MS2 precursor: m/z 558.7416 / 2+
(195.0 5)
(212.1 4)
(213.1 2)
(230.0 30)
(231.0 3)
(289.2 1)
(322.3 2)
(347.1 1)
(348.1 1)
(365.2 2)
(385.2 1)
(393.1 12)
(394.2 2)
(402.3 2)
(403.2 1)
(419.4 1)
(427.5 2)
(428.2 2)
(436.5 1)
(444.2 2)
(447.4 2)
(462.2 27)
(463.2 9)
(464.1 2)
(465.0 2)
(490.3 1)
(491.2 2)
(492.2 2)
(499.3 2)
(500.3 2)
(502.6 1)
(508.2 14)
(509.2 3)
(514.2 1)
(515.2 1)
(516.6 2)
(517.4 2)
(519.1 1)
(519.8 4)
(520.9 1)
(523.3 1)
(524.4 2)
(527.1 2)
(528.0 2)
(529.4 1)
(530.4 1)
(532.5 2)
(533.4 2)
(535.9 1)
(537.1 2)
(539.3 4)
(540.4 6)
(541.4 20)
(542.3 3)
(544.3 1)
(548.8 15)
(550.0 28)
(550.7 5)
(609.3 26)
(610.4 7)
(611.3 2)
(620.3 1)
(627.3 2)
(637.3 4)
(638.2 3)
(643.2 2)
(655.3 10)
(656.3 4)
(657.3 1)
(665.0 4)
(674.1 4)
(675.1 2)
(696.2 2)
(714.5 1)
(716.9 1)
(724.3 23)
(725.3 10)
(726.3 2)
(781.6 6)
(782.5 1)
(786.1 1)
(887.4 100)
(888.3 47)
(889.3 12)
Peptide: TQYDFPSCR
P(correct): 0.99
PTMs: none; Formula: C48H69N13O16S; Error: -1.7 ppm; Explained intensity: 68%; From protein: Methylcytosine dioxygenase TET2 (TET2, Q6N021); Protein positions: 1126-1134; Taxon: Homo sapiens; Observed mass: 1115.469 Da; Order taken from the database: T1-Q2, P6-R9
Explained peaks: 212.1 -> b2-H2O; 230.0 -> b2; 393.1 -> b3; 394.2 -> b3 M+1; 462.2 -> y4; 463.2 -> y4 M+1; 491.2 -> b4-NH3; 508.2 -> b4; 509.2 -> b4 M+1; 550.0 -> parent-H2O++; 609.3 -> y5; 610.4 -> y5 M+1; 637.3 -> b5-H2O; 655.3 -> b5; 656.3 -> b5 M+1; 724.3 -> y6; 725.3 -> y6 M+1; 887.4 -> y7; 888.3 -> y7 M+1

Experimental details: The sample derives from Homo sapiens. For digestion, trypsin was used. Measured on LTQ Orbitrap Elite (CID). Fragment tolerance: 0.5 m/z.